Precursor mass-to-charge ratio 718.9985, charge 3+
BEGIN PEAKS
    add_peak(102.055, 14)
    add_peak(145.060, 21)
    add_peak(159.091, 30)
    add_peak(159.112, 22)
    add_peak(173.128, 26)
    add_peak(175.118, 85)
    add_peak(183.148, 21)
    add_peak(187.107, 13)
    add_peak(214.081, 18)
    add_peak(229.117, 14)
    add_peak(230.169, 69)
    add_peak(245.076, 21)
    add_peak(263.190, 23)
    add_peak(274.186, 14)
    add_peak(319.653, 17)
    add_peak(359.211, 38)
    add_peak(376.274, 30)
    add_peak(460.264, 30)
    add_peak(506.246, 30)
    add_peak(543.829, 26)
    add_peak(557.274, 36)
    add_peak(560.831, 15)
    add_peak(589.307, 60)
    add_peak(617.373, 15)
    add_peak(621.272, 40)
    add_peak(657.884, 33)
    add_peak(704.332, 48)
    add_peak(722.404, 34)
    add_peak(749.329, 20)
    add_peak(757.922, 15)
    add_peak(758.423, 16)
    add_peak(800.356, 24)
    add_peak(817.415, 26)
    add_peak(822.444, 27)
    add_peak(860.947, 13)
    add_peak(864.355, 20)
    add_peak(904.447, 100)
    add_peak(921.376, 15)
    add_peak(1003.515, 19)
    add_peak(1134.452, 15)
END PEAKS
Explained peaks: y1 +R (175.118); y2 +V (274.186); y3 +W (460.264); y4 +E (589.307); y5 +D (704.332); y6 +L (817.415); y7 +S (904.447); y8 +V (1003.515); b1 +[TMT6plex]-E (359.211); b2 +M[Oxidation] (506.246); b3 +D (621.272); b4 +Q (749.329); b5 +D (864.355); b6 +G (921.376); b3-CH4SO (557.274); b5-CH4SO (800.356); b9-H2O (1134.452); internal-GS (145.060); internal-SV-CO (159.112); internal-SV (187.107); internal-LD (229.117); internal-DE (245.076); E immonium (102.055); W immonium (159.091); cleaved tag (230.169)
Shortlist:
1. [TMT6plex]-EM[Oxidation]DQDGSGSVSLDEWVR, probability 0.99
Backbone bonds with an ion: 14 of 16
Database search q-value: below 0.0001
Measured neutral mass: 2153.974 Da
Order taken from the database: S7-S9

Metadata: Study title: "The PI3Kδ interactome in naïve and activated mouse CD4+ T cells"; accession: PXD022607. organism=Mus musculus. Experimental condition: material: CD4+ T cell blasts; extract: streptavidin affinity purification; mixed: p110δ-AviTag vs control pull-down, unstimulated vs TCR-stimulated. The protease used was trypsin. Data were collected with HCD fragmentation on Q Exactive Plus.